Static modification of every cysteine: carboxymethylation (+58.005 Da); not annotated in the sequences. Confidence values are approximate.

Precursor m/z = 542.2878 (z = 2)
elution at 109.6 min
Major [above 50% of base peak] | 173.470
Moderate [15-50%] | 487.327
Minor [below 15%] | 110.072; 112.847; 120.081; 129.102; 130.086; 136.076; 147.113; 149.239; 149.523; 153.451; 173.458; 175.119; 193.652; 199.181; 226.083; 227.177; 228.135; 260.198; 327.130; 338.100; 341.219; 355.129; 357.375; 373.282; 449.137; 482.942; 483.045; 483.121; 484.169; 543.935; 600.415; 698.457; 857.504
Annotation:
y1: 147.113
y2: 260.198
y3: 373.282
y4: 487.327
y5: 600.415
b2: 226.083
b3: 355.129
b4: 484.169
y1-H2O: 129.102
y1-NH3: 130.086
b3-NH3: 338.100
a3: 327.130
int. LNL: 341.219
Assignment: [Gln->pyro-Glu]-QNEELNLLK
ID confidence: 0.99
Could also be: none
PTMs: cyclisation to pyroglutamate on the N-terminus
Molecular formula: C47H78N12O17
Calculated mass: 1082.5608 Da
Precursor error: +0.2 ppm
Explained intensity: 35%
Source protein: Kinectin (KTN1, Q86UP2)
Organism: Homo sapiens

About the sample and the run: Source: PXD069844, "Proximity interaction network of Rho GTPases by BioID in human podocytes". Organism of origin: Homo sapiens. Experimental condition: material: immortalized podocytes, streptavidin pulldown; treatment: BioID bait Rac1; genotype: wild type. Cleaved with trypsin. Analysis was carried out on Orbitrap Fusion.